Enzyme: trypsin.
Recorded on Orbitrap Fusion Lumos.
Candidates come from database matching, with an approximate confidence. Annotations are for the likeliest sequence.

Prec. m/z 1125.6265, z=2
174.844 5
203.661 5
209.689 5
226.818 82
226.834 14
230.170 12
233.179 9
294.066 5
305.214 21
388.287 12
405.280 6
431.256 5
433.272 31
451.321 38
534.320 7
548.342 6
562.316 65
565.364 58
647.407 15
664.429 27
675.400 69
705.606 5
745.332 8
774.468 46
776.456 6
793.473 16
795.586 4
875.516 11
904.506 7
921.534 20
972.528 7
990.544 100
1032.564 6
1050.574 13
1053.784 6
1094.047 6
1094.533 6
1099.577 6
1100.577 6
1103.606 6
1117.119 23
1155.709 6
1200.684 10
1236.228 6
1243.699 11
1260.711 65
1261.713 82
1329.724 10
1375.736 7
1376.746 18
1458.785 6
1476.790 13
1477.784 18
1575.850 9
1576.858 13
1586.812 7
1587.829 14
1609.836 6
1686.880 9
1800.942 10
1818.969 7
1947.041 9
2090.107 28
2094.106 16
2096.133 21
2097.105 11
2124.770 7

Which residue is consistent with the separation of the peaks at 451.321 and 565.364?
The peaks are 114.043 apart, matching asparagine (N) with residue mass 114.043.

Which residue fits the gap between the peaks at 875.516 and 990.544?
The match is aspartate (D): gap 115.028, residue mass 115.027.

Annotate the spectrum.
y1	451.321
y2	565.364
y3	664.429
y4	793.473
y5	921.534
y6	1050.574
y8	1260.711
y9	1375.736
y10	1476.790
y11	1575.850
b1	433.272
b2	562.316
b3	675.400
b4	774.468
b5	875.516
b6	990.544
b8	1200.684
b9	1329.724
b11	1586.812
y2-NH3	548.342
y4-NH3	776.456
y5-NH3	904.506
y6-H2O	1032.564
y10-H2O	1458.785
y13-NH3	1800.942
b6-H2O	972.528
a1	405.280
a2	534.320
a3	647.407
prec-NH3^2	1117.119
cleaved tag	305.214
y8+i	1261.713
y10+i	1477.784
y11+i	1576.858

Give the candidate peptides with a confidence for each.
1. (+304.21)-QEIVTDPLEQEVNK(+304.21) 0.99

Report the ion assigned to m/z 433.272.
The m/z 433.272 peak is b1, meaning the first residue (Q), charge 1+.